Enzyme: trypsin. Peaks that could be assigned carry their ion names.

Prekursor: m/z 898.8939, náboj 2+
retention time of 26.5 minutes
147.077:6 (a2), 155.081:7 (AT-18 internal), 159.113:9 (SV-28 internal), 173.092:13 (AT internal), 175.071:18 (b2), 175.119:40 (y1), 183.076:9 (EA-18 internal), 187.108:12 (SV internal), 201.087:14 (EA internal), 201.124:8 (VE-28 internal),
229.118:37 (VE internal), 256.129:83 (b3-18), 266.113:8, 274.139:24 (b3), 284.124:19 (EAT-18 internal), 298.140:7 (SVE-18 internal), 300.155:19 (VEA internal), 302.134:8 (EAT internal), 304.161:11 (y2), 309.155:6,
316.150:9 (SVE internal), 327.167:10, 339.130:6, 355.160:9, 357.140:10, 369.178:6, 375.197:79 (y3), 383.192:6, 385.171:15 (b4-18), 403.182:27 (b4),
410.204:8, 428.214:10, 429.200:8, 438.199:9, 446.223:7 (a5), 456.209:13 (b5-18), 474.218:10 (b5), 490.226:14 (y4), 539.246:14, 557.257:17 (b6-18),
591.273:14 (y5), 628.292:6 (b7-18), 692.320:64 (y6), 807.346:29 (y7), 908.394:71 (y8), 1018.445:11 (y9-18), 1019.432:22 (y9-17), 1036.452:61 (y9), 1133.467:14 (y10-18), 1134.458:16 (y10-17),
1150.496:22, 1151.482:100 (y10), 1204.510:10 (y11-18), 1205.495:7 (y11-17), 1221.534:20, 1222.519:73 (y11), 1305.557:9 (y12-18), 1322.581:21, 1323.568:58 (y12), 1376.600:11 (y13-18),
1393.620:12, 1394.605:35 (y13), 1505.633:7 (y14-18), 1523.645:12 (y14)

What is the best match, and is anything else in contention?
SSVEATAN[Deamidated]QTDTTDAER
Reliability: 99%
Other contenders: none close

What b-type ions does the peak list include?
b2, b3, b4 and b5.

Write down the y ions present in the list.
y1, y2, y3, y4, y5, y6, y7, y8, y9, y10, y11, y12, y13 and y14.

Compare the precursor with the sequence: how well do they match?
theoretical_mz=898.8927; error=+1.4 ppm.

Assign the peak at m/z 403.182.
At m/z 403.182: b4, corresponding to the first 4 residues (SSVE), charge 1+.